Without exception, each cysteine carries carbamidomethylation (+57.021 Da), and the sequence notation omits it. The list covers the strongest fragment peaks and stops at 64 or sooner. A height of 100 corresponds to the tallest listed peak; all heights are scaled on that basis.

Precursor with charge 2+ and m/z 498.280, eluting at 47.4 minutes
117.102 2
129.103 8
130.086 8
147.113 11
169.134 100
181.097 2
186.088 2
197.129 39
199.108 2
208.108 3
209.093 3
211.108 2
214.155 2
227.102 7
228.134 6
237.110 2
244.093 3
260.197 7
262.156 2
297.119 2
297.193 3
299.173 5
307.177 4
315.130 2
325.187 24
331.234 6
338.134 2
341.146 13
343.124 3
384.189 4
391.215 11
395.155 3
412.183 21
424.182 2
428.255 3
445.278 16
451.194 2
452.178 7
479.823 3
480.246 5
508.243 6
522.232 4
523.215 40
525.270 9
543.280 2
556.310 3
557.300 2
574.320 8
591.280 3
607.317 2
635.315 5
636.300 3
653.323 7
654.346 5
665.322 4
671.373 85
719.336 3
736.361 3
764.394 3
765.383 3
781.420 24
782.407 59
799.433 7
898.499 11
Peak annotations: y1 147.113, y2 260.197, y3 331.234, y4 445.278, y5 574.320, y6 671.373, y7 799.433, y8 898.499, b2 197.129, b3 325.187, b6 665.322, b7 736.361, y1-H2O 129.103, y1-NH3 130.086, y4-NH3 428.255, y5-H2O 556.310, y6-NH3 654.346, y7-H2O 781.420, y7-NH3 782.407, y7-H2O++ 391.215, b3-H2O 307.177, b7-NH3 719.336, a2 169.134, a3 297.193, int. NA 186.088, int. PE-CO 199.108, int. PE-H2O 209.093, int. PE 227.102, int. VQ 228.134, int. EN 244.093, int. ENA-H2O 297.119, int. NAL 299.173, int. ENA 315.130, int. PEN 341.146, int. PENA 412.183, int. PENAL 525.270
Plausible peptides:
1) PVQPENALK: almost certain, 99%
Modifications: none
Theoretical neutral mass: 994.5447 Da
Residues the ladder does not order: none

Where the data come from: Species: Homo sapiens. Fragmentation method: HCD.